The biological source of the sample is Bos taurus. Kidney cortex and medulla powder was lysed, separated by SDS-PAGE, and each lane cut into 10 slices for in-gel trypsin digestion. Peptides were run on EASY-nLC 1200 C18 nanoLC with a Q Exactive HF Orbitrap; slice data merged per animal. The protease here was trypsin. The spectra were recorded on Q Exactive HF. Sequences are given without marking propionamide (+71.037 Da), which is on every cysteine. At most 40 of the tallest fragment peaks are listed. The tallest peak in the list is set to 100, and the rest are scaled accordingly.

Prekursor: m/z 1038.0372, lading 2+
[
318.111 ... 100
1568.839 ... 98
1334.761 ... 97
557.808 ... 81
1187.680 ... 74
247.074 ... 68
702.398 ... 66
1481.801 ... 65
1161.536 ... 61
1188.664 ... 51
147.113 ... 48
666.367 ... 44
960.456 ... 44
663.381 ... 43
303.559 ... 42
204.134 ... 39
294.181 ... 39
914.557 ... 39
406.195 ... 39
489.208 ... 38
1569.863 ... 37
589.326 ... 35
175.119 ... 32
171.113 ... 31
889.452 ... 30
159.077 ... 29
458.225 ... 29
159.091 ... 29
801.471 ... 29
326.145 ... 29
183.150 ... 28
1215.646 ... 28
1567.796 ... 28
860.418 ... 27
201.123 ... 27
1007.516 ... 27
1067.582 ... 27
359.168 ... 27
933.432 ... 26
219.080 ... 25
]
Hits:
  YGGTGASFFSSVLVIEELAK - strong
Mods: none
Explained intensity: 39%
Cleavages seen: 9 of 19
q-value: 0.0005
From protein: Short/branched chain specific acyl-CoA dehydrogenase, mitochondrial (ACADSB, Q5EAD4)
Annotation: 1568.839 y14, 1334.761 y12, 1187.680 y11, 702.398 y6, 1481.801 y13, 1161.536 b12, 147.113 y1, 914.557 y8, 489.208 b6-H2O, 589.326 y5, 801.471 y7, 201.123 y2-NH3